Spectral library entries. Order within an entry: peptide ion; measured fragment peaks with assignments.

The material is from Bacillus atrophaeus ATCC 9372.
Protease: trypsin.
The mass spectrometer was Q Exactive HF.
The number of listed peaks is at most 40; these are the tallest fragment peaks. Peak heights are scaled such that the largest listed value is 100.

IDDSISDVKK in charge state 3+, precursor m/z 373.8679
84.08 / 8 [immonium K-NH3]
86.10 / 100 [immonium L/I]
88.04 / 4 [immonium D]
120.08 / 3
129.10 / 22 [y1-H2O+]
130.09 / 5 [y1-NH3+]
136.08 / 3
147.11 / 11 [y1+]
173.13 / 8
175.07 / 4 [DS-CO internal]
183.11 / 6
185.06 / 10 [DS-H2O internal]
201.12 / 9 [a2+]
203.07 / 13 [DS internal]
228.17 / 5 [VK internal]
229.12 / 6 [b2+]
231.06 / 14 [DD internal]
246.18 / 4
275.21 / 9 [y2+]
285.01 / 3
287.01 / 3
298.14 / 2
300.08 / 7 [DDS-H2O internal]
318.09 / 8 [DDS internal]
355.07 / 10
385.17 / 4
388.73 / 4 [y7++]
403.18 / 2 [DSIS internal]
413.17 / 3 [b4-H2O+]
446.24 / 3 [y8++]
475.29 / 2
489.30 / 5 [y4+]
503.75 / 4 [y9++]
504.26 / 2
529.24 / 4
530.24 / 5
558.33 / 2 [y5-H2O+]
576.33 / 29 [y5+]
689.42 / 9 [y6+]
776.45 / 10 [y7+]
Match probability: 0.99

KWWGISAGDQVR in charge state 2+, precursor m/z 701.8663
101.11 / 8 [a1+]
120.08 / 10
129.10 / 80
136.08 / 13
147.11 / 8
159.09 / 25 [immonium W]
168.73 / 7
175.12 / 79 [y1+]
178.05 / 10
185.13 / 8
186.12 / 9
214.10 / 8
233.13 / 8
269.09 / 8
270.16 / 19
298.15 / 37 [b2-NH3+]
315.18 / 17 [b2+]
402.25 / 13 [y3+]
418.24 / 65
487.75 / 27
501.26 / 11 [b3+]
515.27 / 9
558.27 / 8 [b4+]
574.30 / 14 [y5+]
590.29 / 17
637.33 / 17
643.37 / 10
645.32 / 13 [y6+]
684.33 / 13
692.84 / 75
732.36 / 54 [y7+]
813.40 / 19
845.45 / 20 [y8+]
902.47 / 86 [y9+]
920.46 / 10
923.91 / 8
985.46 / 40
1088.54 / 100 [y10+]
1228.57 / 34
1274.62 / 34 [y11+]
Match probability: 0.99

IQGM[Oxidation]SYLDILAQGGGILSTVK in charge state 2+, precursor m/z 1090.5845
175.12 / 12
205.06 / 9 [GM[Oxidation] internal]
225.12 / 12 [b2-NH3+]
242.15 / 24 [b2+]
299.17 / 18 [b3+]
347.23 / 14 [y3+]
434.26 / 28 [y4+]
446.21 / 11 [b4+]
543.31 / 24
547.34 / 27 [y5+]
548.18 / 14
566.19 / 10
678.28 / 10 [b6-H2O+]
774.47 / 10 [y8+]
792.38 / 8
831.49 / 69 [y9+]
860.40 / 13
906.39 / 11 [b8-H2O+]
924.41 / 18 [b8+]
942.51 / 19 [y10-NH3+]
959.55 / 33 [y10+]
960.54 / 17
991.46 / 8
1019.47 / 11 [b9-H2O+]
1030.59 / 100 [y11+]
1032.57 / 9
1037.50 / 23 [b9+]
1038.48 / 10
1059.52 / 8
1143.67 / 99 [y12+]
1145.66 / 14
1158.57 / 8
1175.05 / 10
1256.76 / 34 [y13+]
1318.68 / 10
1371.78 / 56 [y14+]
1484.86 / 42 [y15+]
1647.90 / 13 [y16+]
1734.93 / 18 [y17+]
1938.98 / 11 [y19+]
Match probability: 0.99

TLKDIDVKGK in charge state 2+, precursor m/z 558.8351
84.08 / 32 [immonium K-NH3]
86.10 / 60 [immonium L/I]
129.10 / 100 [y1-H2O+]
130.09 / 11 [y1-NH3+]
147.11 / 26 [y1+]
186.12 / 15 [y2-H2O+]
187.14 / 70 [a2+]
203.08 / 20
204.13 / 58 [y2+]
214.09 / 28
214.16 / 15
215.14 / 14 [b2+]
224.14 / 18
228.17 / 9
242.15 / 30
262.06 / 8
317.22 / 52
337.23 / 10
355.24 / 18
412.25 / 10
431.30 / 19 [y4+]
451.77 / 46 [y8++]
485.78 / 9 [b9++]
498.25 / 11
508.31 / 12 [y9++]
536.28 / 8
540.35 / 44
541.34 / 97
550.73 / 8
571.32 / 12
609.33 / 10
659.41 / 12 [y6+]
708.32 / 14
709.33 / 17
756.43 / 10 [y7-H2O+]
759.44 / 11
774.44 / 38 [y7+]
824.42 / 19
837.43 / 19
902.53 / 15 [y8+]
Match probability: 0.99

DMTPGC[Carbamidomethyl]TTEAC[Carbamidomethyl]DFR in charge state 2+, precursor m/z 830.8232
134.38 / 10
151.36 / 11
171.08 / 11
180.15 / 9
219.08 / 39 [a2+]
244.16 / 18
247.07 / 33 [b2+]
315.11 / 15 [PGC[Carbamidomethyl] internal]
322.19 / 65 [y2+]
348.12 / 13 [b3+]
597.24 / 12 [y4+]
648.26 / 13 [y11-H2O++]
657.27 / 100 [y11++]
668.28 / 25 [y5+]
707.79 / 21 [y12++]
798.33 / 13
862.10 / 12
898.37 / 30 [y7+]
992.34 / 25
999.41 / 44 [y8+]
1159.43 / 19 [y9+]
1160.45 / 14
1216.46 / 31 [y10+]
1313.52 / 65 [y11+]
Match probability: 0.99